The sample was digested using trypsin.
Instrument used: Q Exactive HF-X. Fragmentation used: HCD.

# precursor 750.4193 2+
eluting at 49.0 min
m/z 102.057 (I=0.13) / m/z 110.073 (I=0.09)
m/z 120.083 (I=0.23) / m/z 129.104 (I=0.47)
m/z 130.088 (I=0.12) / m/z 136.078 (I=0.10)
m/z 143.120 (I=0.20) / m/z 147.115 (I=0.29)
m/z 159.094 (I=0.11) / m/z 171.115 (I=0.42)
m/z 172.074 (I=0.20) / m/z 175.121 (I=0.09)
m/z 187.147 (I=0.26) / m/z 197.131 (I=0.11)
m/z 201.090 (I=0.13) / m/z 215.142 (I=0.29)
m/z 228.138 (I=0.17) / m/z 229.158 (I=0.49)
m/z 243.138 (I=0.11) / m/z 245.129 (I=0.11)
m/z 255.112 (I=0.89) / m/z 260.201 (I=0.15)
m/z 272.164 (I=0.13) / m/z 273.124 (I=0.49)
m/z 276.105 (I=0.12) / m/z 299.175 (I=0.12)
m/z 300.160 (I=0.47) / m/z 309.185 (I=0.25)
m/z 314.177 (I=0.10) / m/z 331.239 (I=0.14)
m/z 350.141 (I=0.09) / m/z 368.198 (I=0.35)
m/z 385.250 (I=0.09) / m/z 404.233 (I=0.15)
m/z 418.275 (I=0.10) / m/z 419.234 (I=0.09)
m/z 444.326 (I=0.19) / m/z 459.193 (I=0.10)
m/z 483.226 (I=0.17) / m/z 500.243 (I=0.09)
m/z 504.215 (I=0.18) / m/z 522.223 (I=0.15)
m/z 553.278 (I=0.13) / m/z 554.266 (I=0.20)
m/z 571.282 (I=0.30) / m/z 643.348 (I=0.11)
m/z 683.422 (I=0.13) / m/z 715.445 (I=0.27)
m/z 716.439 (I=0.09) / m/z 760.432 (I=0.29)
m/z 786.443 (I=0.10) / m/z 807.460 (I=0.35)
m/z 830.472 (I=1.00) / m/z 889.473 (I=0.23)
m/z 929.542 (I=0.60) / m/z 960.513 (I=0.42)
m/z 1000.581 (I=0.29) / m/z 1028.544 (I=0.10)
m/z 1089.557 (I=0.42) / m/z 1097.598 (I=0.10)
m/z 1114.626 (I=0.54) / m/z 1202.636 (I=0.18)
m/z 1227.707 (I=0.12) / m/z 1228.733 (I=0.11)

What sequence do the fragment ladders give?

For the precursor at m/z 750.4193 in charge state 2+, the neutral mass is 1498.824 Da.

For the y series, read from the C-terminus and start from water plus a proton (19.018):
y1 147.115: +128.097 = K
y2 260.201: +113.086 = L/I
y3 331.239: +71.038 = A
y4 444.326: +113.087 = L/I
y? 715.445: +271.119 = a gap that could be D + R
y? 830.472: +115.027 = maybe D
y? 929.542: +99.070 = V
y? 1000.581: +71.039 = A
y? 1114.626: +114.045 = N
y? 1227.707: +113.081 = L/I
From the last y ion to the intact peptide (MH+): 272.12 = a stretch of undetermined residues

The b series is read from the N-terminus and starts from a proton (1.007):
b2 172.074: +171.067 = a gap that could be G + N
b3 273.124: +101.050 = T

Result: [gap 171.067]TLNAV[gap 115.027][gap 271.119]LALK, incomplete where a mass is shown. Read L as L or I.

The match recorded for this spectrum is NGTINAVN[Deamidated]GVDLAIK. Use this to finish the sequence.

- NG: calculated 171.064, observed 171.067
- N[Deamidated]: calculated 115.027, observed 115.027
- GVD: calculated 271.117, observed 271.119
Calculated mass 1498.799 Da; observed 1498.824 Da.

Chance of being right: 98%
Peak assignments: 147.115 is y1+, 260.201 is y2+, 331.239 is y3+, 444.326 is y4+, 715.445 is y7+, 830.472 is y8+, 929.542 is y9+, 1000.581 is y10+, 1114.626 is y11+, 1227.707 is y12+, 172.074 is b2+, 273.124 is b3+, 129.104 is y1-H2O+, 130.088 is y1-NH3+, 1097.598 is y11-NH3+, 255.112 is b3-H2O+, 368.198 is b4-H2O+, 483.226 is b5-NH3+, 553.278 is b6-H2O+, 554.266 is b6-NH3+, 245.129 is a3+, 143.120 is internal-AV-CO, 171.115 is internal-AV, 187.147 is internal-TI-CO, 197.131 is internal-TI-H2O, 215.142 is internal-TI, 228.138 is internal-IN, 272.164 is internal-GTI, 299.175 is internal-INA, 300.160 is internal-DLA